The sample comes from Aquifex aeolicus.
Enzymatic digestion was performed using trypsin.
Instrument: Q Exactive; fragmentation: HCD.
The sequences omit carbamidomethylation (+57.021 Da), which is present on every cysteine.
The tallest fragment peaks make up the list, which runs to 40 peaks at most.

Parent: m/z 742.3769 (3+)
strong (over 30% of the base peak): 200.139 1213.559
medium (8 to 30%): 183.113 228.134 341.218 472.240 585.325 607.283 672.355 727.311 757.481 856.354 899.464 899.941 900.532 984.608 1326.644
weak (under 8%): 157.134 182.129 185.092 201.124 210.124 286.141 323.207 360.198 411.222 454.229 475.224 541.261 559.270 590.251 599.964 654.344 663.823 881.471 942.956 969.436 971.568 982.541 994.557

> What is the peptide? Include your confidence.
* QVISPSSSLIPFLEHDDANR, probability 99%

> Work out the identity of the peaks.
183.11 (int(IS-H2O)) | 185.09 (int(SP)) | 200.14 (a2) | 201.12 (int(IS)) | 210.12 (b2-H2O) | 228.13 (b2) | 323.21 (b3-H2O) | 341.22 (b3) | 360.20 (y3) | 411.22 (b4-NH3) | 472.24 (int(PSSSL)) | 475.22 (y4) | 585.33 (int(PSSSLI)) | 590.25 (y5) | 607.28 (y10++) | 663.82 (y11++) | 727.31 (y6) | 856.35 (y7) | 881.47 (b9-H2O) | 942.96 (y17++) | 969.44 (y8) | 994.56 (b10-H2O) | 1213.56 (y10) | 1326.64 (y11)